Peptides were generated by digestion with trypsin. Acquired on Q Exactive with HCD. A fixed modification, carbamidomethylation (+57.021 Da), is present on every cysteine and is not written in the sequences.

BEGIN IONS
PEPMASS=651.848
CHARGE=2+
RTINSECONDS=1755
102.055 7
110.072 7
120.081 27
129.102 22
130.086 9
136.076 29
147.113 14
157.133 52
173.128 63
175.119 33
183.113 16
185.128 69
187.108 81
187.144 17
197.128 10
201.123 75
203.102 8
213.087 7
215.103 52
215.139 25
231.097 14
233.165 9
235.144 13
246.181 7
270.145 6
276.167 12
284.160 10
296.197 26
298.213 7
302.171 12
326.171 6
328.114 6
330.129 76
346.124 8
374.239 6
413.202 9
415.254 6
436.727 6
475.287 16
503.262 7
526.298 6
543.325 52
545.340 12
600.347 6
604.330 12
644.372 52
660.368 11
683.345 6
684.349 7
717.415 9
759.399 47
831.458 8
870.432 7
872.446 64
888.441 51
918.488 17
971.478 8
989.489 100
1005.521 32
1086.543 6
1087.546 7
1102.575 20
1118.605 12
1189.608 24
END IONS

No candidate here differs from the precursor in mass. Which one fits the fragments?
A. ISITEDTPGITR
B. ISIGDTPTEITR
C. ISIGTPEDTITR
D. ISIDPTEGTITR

ISITEDTPGITR, option A. Matched b and y ions per candidate: 11 for A, 7 for B, 6 for C and 6 for D.

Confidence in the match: 99%
Matched peaks: 175.119 (y(1)), 276.167 (y(2)), 543.325 (y(5)), 644.372 (y(6)), 759.399 (y(7)), 888.441 (y(8)), 989.489 (y(9)), 1102.575 (y(10)), 1189.608 (y(11)), 201.123 (b(2)), 415.254 (b(4)), 526.298 (y(5)-NH3), 870.432 (y(8)-H2O), 971.478 (y(9)-H2O), 183.113 (b(2)-H2O), 296.197 (b(3)-H2O), 173.128 (a(2)), 187.144 (int IT-CO), 197.128 (int IT-H2O), 203.102 (int TE-CO), 213.087 (int TE-H2O), 215.139 (int IT), 231.097 (int TE), 284.160 (int SIT-H2O), 302.171 (int SIT), 328.114 (int TED-H2O), 346.124 (int TED), 102.055 (immonium E)